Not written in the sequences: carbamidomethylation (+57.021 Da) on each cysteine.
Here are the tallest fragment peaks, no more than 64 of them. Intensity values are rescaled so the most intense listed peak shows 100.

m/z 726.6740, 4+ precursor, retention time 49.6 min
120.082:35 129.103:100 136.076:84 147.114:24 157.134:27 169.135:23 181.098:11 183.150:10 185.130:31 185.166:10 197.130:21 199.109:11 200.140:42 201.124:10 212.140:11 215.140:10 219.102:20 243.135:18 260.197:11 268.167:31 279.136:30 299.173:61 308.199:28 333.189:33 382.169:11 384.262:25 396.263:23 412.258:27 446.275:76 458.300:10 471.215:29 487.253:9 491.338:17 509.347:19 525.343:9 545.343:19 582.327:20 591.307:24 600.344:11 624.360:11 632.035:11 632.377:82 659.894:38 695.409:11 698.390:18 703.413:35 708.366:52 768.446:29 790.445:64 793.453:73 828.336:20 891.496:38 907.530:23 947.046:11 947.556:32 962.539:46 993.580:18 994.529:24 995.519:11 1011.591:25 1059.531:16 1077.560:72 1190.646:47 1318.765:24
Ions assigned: 333.189 = y(3) +ASR, 446.275 = y(4) +L, 545.343 = y(5) +V, 632.377 = y(6) +S, 703.413 = y(7) +A, 790.445 = y(8) +S, 891.496 = y(9) +T, 962.539 = y(10) +A, 1077.560 = y(11) +D, 1190.646 = y(12) +I, 793.453 = y(16)++, 947.046 = y(19)++ +PPI, 185.130 = b(2) +IA, 299.173 = b(3) +N, 412.258 = b(4) +I, 525.343 = b(5) +L, 1011.591 = b(9), 659.894 = b(12)++ +PPI, 993.580 = b(9)-H2O, 157.134 = a(2), 384.262 = a(4), 169.135 = internal-PV-CO, 197.130 = internal-PV, 200.140 = internal-AK, 268.167 = internal-PVA, 308.199 = internal-PPI, 396.263 = internal-PVAK, 487.253 = internal-KDKD, 509.347 = internal-PVAKI
Leading candidate: IANILKDKDPPIPVAKIDATSASVLASR
ID confidence: 99%
PTMs: none
Formula: C129H223N35O40
Calculated mass: 2902.6492 Da
Intensity explained: 57%
Protein: Protein disulfide-isomerase A4 (PDIA4, P13667)
Residues: 104-131
Taxon: Homo sapiens

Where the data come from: Origin (species): Homo sapiens. The protein sample was treated with trypsin for digestion. The peptide ions were fragmented by HCD.